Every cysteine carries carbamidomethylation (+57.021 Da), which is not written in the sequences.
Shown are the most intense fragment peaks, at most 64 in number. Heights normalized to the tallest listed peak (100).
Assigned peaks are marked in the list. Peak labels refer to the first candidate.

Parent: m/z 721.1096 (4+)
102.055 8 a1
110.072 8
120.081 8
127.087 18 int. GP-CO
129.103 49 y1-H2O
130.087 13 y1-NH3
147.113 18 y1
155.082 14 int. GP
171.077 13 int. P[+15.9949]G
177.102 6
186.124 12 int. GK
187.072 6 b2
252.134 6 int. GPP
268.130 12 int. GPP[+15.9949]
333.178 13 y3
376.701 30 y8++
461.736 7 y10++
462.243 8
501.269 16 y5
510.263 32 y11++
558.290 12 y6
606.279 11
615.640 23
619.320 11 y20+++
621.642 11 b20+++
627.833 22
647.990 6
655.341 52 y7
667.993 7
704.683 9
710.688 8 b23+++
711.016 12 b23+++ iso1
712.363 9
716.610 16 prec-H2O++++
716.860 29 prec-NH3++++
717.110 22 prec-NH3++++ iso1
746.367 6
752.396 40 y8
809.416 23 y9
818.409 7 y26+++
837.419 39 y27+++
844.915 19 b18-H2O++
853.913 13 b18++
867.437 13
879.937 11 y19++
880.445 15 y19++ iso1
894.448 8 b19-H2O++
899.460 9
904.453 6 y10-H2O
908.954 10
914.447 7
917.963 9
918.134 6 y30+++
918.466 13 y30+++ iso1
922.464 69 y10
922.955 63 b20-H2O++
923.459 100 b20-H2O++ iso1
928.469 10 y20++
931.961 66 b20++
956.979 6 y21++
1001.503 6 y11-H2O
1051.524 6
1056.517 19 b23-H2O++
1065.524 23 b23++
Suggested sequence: EGGKGPRGETGPAGRP[+15.9949]GEVGPP[+15.9949]GPPGPAGEK [60%]; else another sequence or form [40%]

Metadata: Source species: Homo sapiens. Sample details: clinical group: pseudoexfoliation glaucoma. The digesting enzyme was trypsin. The peptide ions were fragmented by HCD; the mass spectrometer was Q Exactive.